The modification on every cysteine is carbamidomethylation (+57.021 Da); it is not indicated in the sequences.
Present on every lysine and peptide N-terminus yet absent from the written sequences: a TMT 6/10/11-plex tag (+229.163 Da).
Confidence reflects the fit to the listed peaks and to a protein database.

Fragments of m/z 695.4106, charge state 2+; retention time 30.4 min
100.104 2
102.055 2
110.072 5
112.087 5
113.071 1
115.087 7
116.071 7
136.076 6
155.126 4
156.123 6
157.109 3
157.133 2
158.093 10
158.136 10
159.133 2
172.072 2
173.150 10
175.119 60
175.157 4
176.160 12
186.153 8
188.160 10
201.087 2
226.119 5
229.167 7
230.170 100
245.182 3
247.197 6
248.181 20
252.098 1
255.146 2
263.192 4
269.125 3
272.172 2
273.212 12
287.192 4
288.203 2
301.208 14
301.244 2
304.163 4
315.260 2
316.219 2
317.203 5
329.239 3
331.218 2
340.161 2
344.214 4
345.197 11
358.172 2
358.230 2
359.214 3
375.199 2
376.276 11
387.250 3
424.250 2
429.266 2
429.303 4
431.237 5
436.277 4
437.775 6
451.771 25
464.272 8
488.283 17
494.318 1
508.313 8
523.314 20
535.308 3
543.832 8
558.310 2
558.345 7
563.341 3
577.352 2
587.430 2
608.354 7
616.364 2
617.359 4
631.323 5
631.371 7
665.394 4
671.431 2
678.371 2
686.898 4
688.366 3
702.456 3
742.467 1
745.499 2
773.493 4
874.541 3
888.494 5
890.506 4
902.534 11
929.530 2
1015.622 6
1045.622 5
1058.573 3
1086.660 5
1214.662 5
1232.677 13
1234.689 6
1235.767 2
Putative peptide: DKAEIAER
Confidence in the match: very high, 99%
Theoretical neutral mass: 1388.8029 Da | Precursor error: +2.7 ppm | Organism: Emiliania huxleyi | Stretches of unproven order: none
Assignments: 230.170 intact tag | 175.119 y1 | 451.771 b4^2 | 523.314 y7^2 | 488.283 y4 | 345.197 b1 | 902.534 b4 | 158.093 y1-NH3 | 508.313 b5^2 | 543.832 b6^2 | 608.354 b7^2 | 558.345 int(KAE) | 1015.622 b5 | 1045.622 y7 | 317.203 a1 | 1086.660 b6 | 112.087 immonium R-NH3 | 304.163 y2 | 686.898 prec-NH3^2 | 773.493 b3 | 157.109 y1-H2O | 874.541 a4 | 702.456 b2 | 688.366 y6 | 375.199 y3 | 102.055 immonium E | 671.431 int(KAEI) | 358.172 y3-NH3 | 745.499 a3

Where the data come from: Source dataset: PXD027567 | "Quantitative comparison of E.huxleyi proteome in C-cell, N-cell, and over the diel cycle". The sample was taken from Emiliania huxleyi. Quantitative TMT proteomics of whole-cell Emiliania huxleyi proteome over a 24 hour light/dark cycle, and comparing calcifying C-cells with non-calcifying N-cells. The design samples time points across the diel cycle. Digestion enzyme: trypsin. Measured on Q Exactive HF (HCD).